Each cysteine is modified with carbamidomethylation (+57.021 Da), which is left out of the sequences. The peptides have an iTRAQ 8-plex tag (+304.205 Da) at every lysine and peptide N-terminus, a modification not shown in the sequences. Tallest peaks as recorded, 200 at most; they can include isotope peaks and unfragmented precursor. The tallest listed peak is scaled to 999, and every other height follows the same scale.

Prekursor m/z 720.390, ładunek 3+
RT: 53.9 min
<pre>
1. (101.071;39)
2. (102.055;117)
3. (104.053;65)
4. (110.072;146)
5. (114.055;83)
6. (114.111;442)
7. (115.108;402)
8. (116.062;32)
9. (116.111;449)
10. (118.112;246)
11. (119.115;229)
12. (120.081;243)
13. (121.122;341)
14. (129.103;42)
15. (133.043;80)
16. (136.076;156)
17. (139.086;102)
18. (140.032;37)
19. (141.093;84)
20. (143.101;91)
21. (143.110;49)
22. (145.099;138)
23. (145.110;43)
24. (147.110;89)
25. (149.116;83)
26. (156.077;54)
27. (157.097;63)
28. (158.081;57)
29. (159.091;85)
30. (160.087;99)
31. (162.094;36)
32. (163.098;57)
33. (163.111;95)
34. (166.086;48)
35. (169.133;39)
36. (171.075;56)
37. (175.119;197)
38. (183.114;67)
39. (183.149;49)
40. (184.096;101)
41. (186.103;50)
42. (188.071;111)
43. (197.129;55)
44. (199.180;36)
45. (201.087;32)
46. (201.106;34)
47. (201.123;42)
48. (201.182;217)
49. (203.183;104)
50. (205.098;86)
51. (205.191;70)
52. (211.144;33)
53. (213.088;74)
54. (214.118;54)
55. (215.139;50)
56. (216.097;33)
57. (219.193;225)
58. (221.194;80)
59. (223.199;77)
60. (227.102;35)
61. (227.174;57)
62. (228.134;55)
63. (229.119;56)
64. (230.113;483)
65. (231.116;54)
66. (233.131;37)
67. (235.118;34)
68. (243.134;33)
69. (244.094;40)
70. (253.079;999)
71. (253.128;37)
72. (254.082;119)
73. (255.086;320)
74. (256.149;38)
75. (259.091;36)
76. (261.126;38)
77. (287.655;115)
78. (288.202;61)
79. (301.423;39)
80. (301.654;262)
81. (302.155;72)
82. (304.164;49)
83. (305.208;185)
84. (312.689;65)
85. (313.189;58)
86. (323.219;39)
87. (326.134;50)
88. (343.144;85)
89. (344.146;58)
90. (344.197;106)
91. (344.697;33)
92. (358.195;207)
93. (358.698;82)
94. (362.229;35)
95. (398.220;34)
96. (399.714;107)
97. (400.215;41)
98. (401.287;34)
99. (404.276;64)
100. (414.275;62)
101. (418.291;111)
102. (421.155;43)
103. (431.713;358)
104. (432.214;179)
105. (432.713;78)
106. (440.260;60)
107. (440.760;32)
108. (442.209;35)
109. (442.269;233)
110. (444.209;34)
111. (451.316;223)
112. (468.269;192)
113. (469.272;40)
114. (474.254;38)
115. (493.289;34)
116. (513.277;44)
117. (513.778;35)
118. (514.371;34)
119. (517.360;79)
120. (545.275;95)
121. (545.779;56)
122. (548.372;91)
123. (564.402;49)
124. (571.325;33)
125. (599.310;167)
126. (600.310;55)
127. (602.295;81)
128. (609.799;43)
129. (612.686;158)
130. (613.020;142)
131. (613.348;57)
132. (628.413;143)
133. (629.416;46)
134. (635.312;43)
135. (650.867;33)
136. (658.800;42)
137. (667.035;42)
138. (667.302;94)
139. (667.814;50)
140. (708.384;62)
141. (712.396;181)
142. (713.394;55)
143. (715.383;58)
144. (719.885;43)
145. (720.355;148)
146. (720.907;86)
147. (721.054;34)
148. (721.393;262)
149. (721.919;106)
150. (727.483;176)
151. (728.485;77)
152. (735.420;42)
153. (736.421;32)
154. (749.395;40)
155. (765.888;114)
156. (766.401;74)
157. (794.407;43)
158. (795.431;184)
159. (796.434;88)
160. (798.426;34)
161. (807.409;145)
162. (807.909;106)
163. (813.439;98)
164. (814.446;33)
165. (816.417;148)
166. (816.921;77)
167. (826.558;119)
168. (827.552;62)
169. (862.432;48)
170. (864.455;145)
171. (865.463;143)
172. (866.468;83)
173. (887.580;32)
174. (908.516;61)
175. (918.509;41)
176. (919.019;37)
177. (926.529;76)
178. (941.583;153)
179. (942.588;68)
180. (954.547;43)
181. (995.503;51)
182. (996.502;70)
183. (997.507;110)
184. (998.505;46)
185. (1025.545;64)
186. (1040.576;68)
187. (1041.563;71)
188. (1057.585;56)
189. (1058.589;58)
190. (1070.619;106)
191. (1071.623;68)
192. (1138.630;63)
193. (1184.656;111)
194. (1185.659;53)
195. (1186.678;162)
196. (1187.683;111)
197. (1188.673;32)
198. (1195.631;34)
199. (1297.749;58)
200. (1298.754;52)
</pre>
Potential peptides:
1. HCIM[Oxidation]LNEDVVNLLLR | 0.99
Modified residues: oxidation on M4 | Formula: C86[13C]7H159N26[15N]O27S2 | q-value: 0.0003 | From protein: Protein HGH1 homolog (C7M84_021401, A0A3R7MLQ4) | Organism: Penaeus vannamei | Measured neutral mass: 2158.148 Da
Assignments:
imm E	102.055
imm M	104.053
imm H	110.072
reporter ion	114.111
reporter ion	115.108
reporter ion	116.111
reporter ion	118.112
reporter ion	119.115
reporter ion	121.122
imm C(cam)	133.043
y1	175.119
y2	288.202
b2++	301.654
b2++ isotope	302.155
internal EDV-H2O	326.134
internal EDV	344.146
b3++	358.195
b3++ isotope	358.698
y3	401.287
a1	414.275
internal CIM[Oxidation]	421.155
b4++	431.713
b4++ isotope	432.214
b4++ 2nd isotope	432.713
b1	442.269
y4	514.371
b6++	545.275
b6++ isotope	545.779
b2	602.295
b7++	609.799
y5	628.413
y5 isotope	629.416
b8-NH3++	658.800
b8++	667.302
b3	715.383
y6	727.483
y6 isotope	728.485
y7	826.558
y8	941.583
y8 isotope	942.588
b6-CH4SO	1025.545
y9	1070.619
y9 isotope	1071.623
y10	1184.656
y10 isotope	1185.659
y11	1297.749
y11 isotope	1298.754

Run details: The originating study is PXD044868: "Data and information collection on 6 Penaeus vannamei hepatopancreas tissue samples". The biological material was derived from Penaeus vannamei. The sample: material: hepatopancreas; treatment: white spot syndrome virus infection; time: 12 h post infection. Protein cleavage by trypsin. The instrument was Q Exactive HF.